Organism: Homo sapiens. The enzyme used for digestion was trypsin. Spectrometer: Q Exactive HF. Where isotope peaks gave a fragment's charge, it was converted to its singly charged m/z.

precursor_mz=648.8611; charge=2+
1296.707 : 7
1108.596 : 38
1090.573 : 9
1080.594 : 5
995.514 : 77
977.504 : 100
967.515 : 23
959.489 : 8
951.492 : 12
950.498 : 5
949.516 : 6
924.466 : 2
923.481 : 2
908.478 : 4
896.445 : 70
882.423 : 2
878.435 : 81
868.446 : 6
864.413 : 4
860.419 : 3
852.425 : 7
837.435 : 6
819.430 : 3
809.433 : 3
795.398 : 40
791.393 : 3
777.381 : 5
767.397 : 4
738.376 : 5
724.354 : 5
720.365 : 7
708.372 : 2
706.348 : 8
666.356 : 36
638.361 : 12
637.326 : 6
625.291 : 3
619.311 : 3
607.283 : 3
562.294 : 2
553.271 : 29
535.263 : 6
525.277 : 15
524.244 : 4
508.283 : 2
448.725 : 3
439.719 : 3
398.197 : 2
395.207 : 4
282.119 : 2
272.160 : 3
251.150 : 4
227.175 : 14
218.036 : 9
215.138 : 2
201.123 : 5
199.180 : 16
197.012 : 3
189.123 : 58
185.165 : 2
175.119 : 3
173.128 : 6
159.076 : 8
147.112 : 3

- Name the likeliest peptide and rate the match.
  SALSGHLETVILG (99%)

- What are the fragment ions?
  b(2) = 159.076; LS-CO internal = 173.128; y(2) = 189.123; IL-CO internal = 199.180; LS internal = 201.123; IL internal = 227.175; HL internal = 251.150; b(3) = 272.160; SGH internal = 282.119; b(9)-H2O(2+) = 439.719; b(9)(2+) = 448.725; a(6) = 525.277; b(6)-H2O = 535.263; b(6) = 553.271; a(7) = 638.361; b(7) = 666.356; b(8)-H2O = 777.381; b(8) = 795.398; a(9) = 868.446; b(9)-H2O = 878.435; b(9) = 896.445; a(10) = 967.515; b(10)-H2O = 977.504; b(10) = 995.514; b(11) = 1108.596; p = 1296.707

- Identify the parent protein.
  Annexin A2 (ANXA2, P07355), residues 89 to 101; it is shared, with other genes numbering 1.

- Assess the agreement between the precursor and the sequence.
  Theoretical m/z 648.8615; mass error -0.7 ppm.